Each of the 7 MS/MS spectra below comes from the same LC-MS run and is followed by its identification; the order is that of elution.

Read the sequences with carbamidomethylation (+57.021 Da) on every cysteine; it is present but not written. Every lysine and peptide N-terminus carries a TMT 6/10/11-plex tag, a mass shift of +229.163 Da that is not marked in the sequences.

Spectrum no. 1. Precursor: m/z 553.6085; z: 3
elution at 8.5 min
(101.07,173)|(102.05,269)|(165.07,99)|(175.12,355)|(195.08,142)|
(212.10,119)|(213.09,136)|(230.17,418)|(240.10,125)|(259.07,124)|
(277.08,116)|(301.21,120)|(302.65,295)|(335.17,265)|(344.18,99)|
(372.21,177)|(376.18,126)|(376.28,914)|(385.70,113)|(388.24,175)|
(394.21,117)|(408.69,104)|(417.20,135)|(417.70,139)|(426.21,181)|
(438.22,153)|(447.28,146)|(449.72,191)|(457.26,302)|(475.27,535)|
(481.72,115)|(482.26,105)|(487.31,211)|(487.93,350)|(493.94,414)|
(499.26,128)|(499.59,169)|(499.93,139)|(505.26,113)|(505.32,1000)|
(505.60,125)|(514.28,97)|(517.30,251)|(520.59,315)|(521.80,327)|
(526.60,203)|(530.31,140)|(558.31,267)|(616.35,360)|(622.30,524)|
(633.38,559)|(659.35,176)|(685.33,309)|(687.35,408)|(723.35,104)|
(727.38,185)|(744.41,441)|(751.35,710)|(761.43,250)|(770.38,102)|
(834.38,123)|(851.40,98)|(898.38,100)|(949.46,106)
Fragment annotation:
- 376.28: y1 +K
- 505.32: y2 +E
- 633.38: y3 +Q
- 761.43: y4 +Q
- 301.21: b1 +A
- 388.24: b2 +S
- 475.27: b3 +S
- 622.30: b4 +M[Oxidation]
- 751.35: b5 +E
- 898.38: b6 +M[Oxidation]
- 487.31: y2-H2O
- 616.35: y3-NH3
- 744.41: y4-NH3
- 372.21: y4-H2O^2
- 457.26: b3-H2O
- 558.31: b4-CH4SO
- 687.35: b5-CH4SO
- 834.38: b6-CH4SO
- 447.28: a3
- 723.35: a5
- 259.07: int(M[Oxidation]E-H2O)
- 277.08: int(M[Oxidation]E)
- 101.07: imm(Q)
- 102.05: imm(E)
- 230.17: tag ion
Ranking:
1) ASSM[Oxidation]EM[Oxidation]QQEK 99%
Elemental formula: C61[13C]8H117N15[15N]2O25S2
Calculated mass: 1657.8057 Da
Mass error: -1.2 ppm
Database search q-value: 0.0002

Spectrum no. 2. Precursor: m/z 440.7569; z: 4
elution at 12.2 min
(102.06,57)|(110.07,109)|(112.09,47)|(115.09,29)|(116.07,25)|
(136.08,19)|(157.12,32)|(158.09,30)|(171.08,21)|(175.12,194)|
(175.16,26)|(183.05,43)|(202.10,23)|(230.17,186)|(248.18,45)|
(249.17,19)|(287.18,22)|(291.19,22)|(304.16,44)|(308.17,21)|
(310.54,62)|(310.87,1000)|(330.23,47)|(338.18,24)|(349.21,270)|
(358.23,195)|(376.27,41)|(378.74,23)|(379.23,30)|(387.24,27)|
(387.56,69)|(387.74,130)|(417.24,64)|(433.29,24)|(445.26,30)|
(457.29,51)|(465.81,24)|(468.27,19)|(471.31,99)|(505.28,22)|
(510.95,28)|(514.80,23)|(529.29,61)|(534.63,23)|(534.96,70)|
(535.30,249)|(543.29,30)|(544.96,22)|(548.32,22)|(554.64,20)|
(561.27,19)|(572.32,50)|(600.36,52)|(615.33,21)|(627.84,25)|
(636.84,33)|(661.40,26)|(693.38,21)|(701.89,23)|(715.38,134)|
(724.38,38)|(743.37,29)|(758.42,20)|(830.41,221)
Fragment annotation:
- 175.12: y1 +R
- 304.16: y2 +E
- 417.24: y3 +L
- 287.18: y4^2 +R
- 465.81: y5^2 +K
- 310.87: y5^3
- 349.21: y6^3 +D
- 387.56: y7^3 +D
- 701.89: y9^2 +LE
- 468.27: y9^3
- 358.23: b1 +Q
- 471.31: b2 +L
- 600.36: b3 +E
- 715.38: b4 +D
- 830.41: b5 +D
- 158.09: y1-NH3
- 457.29: y5-NH3^2
- 514.80: y6-NH3^2
- 572.32: y7-NH3^2
- 636.84: y8-NH3^2
- 693.38: y9-NH3^2
- 330.23: a1
- 102.06: imm(E)
- 112.09: imm(R-NH3)
- 230.17: tag ion
Ranking:
1) QLEDDKRLER 99%
Elemental formula: C69[13C]8H132N20[15N]2O24
Calculated mass: 1758.9994 Da
Mass error: -0.5 ppm
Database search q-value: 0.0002

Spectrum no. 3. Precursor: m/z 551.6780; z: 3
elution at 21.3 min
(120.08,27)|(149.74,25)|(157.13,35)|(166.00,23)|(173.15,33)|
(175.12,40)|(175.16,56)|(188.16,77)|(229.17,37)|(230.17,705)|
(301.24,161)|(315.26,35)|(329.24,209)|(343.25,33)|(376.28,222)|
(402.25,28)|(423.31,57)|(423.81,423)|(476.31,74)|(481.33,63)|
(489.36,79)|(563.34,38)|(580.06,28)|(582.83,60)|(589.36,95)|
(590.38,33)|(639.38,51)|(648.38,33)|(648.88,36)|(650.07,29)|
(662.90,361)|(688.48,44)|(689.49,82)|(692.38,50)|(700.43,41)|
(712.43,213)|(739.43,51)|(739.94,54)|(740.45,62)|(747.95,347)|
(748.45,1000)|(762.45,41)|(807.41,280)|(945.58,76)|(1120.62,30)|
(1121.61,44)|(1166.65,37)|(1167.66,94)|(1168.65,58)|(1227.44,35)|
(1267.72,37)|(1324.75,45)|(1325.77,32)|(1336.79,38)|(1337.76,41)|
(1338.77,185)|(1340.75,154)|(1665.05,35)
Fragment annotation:
- 376.28: y1 +K
- 489.36: y2 +L
- 423.81: y3^2 +K
- 481.33: y4^2 +D
- 589.36: y6^2 +SE
- 662.90: y7^2 +F
- 329.24: b1 +V
- 476.31: b2 +F
- 563.34: b3 +S
- 692.38: b4 +E
- 807.41: b5 +D
- 582.83: b6^2 +K
- 639.38: b7^2 +L
- 301.24: a1
- 120.08: imm(F)
- 230.17: tag ion
Ranking:
1) VFSEDKLK 99%
Elemental formula: C68[13C]12H132N13[15N]3O20
Calculated mass: 1652.0117 Da
Mass error: +0.3 ppm
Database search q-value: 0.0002

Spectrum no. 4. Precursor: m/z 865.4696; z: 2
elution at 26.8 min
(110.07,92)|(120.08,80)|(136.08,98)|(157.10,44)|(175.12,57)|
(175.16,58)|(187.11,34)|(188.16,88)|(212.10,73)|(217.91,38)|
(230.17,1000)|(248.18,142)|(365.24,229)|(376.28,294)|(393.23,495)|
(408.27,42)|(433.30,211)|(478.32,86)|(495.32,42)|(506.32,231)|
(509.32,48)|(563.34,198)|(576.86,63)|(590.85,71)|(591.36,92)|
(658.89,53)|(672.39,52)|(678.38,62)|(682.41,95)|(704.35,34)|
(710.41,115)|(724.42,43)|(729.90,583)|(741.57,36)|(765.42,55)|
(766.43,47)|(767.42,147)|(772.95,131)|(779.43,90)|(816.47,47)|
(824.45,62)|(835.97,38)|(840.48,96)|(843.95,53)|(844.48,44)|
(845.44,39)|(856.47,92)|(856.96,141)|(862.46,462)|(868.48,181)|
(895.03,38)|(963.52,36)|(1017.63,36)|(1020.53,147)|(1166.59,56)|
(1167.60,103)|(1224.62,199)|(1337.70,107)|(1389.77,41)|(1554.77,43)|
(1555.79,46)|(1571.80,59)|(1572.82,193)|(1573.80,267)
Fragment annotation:
- 376.28: y1 +K
- 433.30: y2 +G
- 678.38: y4 +NM
- 765.42: y5 +S
- 862.46: y6 +P
- 963.52: y7 +T
- 1020.53: y8 +G
- 1167.60: y9 +F
- 1224.62: y10 +G
- 1337.70: y11 +L
- 393.23: b1 +Y
- 506.32: b2 +L
- 563.34: b3 +G
- 710.41: b4 +F
- 767.42: b5 +G
- 868.48: b6 +T
- 845.44: y6-NH3
- 365.24: a1
- 478.32: a2
- 682.41: a4
- 840.48: a6
- 856.47: precursor-H2O^2
- 856.96: precursor-NH3^2
- 120.08: imm(F)
- 136.08: imm(Y)
- 230.17: tag ion
Ranking:
1) YLGFGTPSNMGK 99%
Elemental formula: C73[13C]8H126N16[15N]2O21S
Calculated mass: 1728.9275 Da
Mass error: -1.6 ppm
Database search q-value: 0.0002

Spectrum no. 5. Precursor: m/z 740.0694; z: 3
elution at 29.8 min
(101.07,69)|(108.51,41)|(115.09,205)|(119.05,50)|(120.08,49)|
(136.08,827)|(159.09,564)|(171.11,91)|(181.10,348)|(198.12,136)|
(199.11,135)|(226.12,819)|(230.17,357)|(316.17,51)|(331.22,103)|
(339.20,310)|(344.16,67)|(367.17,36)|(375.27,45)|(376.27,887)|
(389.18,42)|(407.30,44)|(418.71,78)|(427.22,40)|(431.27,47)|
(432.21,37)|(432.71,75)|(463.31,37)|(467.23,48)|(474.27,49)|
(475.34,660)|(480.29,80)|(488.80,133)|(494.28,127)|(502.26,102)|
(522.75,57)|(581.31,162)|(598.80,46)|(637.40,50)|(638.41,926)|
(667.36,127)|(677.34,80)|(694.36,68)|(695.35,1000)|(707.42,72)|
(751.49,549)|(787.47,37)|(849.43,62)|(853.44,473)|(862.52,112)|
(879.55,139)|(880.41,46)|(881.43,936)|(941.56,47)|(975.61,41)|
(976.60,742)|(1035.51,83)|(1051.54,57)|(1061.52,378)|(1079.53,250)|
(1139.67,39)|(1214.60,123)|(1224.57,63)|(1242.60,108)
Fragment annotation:
- 376.27: y1 +K
- 475.34: y2 +V
- 638.41: y3 +Y
- 751.49: y4 +L
- 879.55: y5 +Q
- 976.60: y6 +P
- 488.80: y6^2
- 1139.67: y7 +Y
- 331.22: b1 +T
- 494.28: b2 +Y
- 581.31: b3 +S
- 695.35: b4 +N
- 881.43: b5 +W
- 1079.53: b7 +PT
- 1242.60: b8 +Y
- 862.52: y5-NH3
- 480.29: y6-NH3^2
- 677.34: b4-H2O
- 1061.52: b7-H2O
- 1224.57: b8-H2O
- 667.36: a4
- 853.44: a5
- 1051.54: a7
- 1214.60: a8
- 171.11: int(PT-CO)
- 181.10: int(PT-H2O)
- 198.12: int(PQ-CO)
- 199.11: int(PT)
- 226.12: int(PQ)
- 339.20: int(PQL)
- 389.18: int(YPQ)
- 502.26: int(YPQL)
- 101.07: imm(Q)
- 136.08: imm(Y)
- 159.09: imm(W)
- 230.17: tag ion
Ranking:
1) TYSNWPTYPQLYVK 99%
Elemental formula: C101[13C]8H158N20[15N]2O27
Calculated mass: 2217.1876 Da
Mass error: -0.5 ppm
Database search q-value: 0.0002

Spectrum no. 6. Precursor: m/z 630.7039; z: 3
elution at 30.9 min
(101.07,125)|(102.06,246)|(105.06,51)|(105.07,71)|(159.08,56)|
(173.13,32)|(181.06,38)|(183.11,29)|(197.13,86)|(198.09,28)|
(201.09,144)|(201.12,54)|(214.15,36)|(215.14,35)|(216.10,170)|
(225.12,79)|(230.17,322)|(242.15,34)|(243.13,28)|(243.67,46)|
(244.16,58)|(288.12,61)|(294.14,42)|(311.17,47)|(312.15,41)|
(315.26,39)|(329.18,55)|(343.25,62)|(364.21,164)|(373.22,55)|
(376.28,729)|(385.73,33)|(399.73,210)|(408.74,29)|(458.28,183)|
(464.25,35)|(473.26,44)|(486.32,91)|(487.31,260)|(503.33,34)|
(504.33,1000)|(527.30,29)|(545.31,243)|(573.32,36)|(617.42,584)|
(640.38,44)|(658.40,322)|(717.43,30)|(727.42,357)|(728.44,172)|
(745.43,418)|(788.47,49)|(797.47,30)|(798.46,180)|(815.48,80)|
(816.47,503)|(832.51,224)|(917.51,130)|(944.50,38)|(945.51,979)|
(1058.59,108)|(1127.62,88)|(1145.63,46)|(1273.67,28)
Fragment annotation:
- 376.28: y1 +K
- 504.33: y2 +Q
- 617.42: y3 +L
- 832.51: y5 +SQ
- 343.25: b1 +I
- 458.28: b2 +D
- 545.31: b3 +S
- 658.40: b4 +L
- 745.43: b5 +S
- 816.47: b6 +A
- 945.51: b7 +E
- 1058.59: b8 +L
- 1145.63: b9 +S
- 486.32: y2-H2O
- 487.31: y2-NH3
- 244.16: y2-NH3^2
- 815.48: y5-NH3
- 527.30: b3-H2O
- 640.38: b4-H2O
- 727.42: b5-H2O
- 798.46: b6-H2O
- 1127.62: b9-H2O
- 315.26: a1
- 717.43: a5
- 788.47: a6
- 917.51: a7
- 159.08: int(SA)
- 173.13: int(SL-CO)
- 183.11: int(SL-H2O)
- 198.09: int(SQ-H2O)
- 201.09: int(AE)
- 201.12: int(SL)
- 214.15: int(QL-CO)
- 215.14: int(EL-CO)
- 216.10: int(SQ)
- 225.12: int(EL-H2O)
- 242.15: int(QL)
- 243.13: int(EL)
- 288.12: int(SAE)
- 311.17: int(LSQ-H2O)
- 329.18: int(LSQ)
- 101.07: imm(Q)
- 102.06: imm(E)
- 230.17: tag ion
Ranking:
1) IDSLSAELSQLQK 99%
Elemental formula: C77[13C]8H146N18[15N]2O27
Calculated mass: 1889.0875 Da
Mass error: +1.2 ppm
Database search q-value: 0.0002

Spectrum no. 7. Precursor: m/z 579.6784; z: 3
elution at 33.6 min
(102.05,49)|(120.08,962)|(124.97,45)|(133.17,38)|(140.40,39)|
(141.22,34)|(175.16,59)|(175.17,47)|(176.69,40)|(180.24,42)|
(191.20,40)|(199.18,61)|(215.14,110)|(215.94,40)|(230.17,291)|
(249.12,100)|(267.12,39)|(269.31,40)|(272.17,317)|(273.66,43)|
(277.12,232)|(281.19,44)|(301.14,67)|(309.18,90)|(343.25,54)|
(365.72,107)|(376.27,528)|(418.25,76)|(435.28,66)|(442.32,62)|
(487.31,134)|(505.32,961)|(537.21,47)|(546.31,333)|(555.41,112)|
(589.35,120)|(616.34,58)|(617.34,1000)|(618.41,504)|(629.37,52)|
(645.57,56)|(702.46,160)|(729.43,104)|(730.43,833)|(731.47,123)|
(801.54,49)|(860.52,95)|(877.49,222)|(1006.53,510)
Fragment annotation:
- 376.27: y1 +K
- 505.32: y2 +E
- 618.41: y3 +L
- 860.52: y5 +EI
- 418.25: b2 +ST
- 546.31: b3 +Q
- 617.34: b4 +A
- 730.43: b5 +I
- 877.49: b6 +F
- 1006.53: b7 +E
- 487.31: y2-H2O
- 589.35: a4
- 249.12: int(FE-CO)
- 277.12: int(FE)
- 102.05: imm(E)
- 120.08: imm(F)
- 230.17: tag ion
Ranking:
1) STQAIFEILEK 99%
Elemental formula: C74[13C]8H135N15[15N]2O23
Calculated mass: 1736.0126 Da
Mass error: +0.5 ppm
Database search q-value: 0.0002

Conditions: Source species: Gallus gallus. Bursa ground in liquid nitrogen, TCA/acetone precipitation, SDS lysis, trypsin digestion, TMT labelling and pooling, high-pH reversed-phase fractionation into 6 fractions; nanoLC (EASY-nLC 1000) Q Exactive Plus DDA. Experimental condition: strain: specific-pathogen-free chicken; material: bursa of Fabricius; fraction: 5. Cleaved with trypsin. Instrument: Q Exactive Plus; fragmentation: HCD.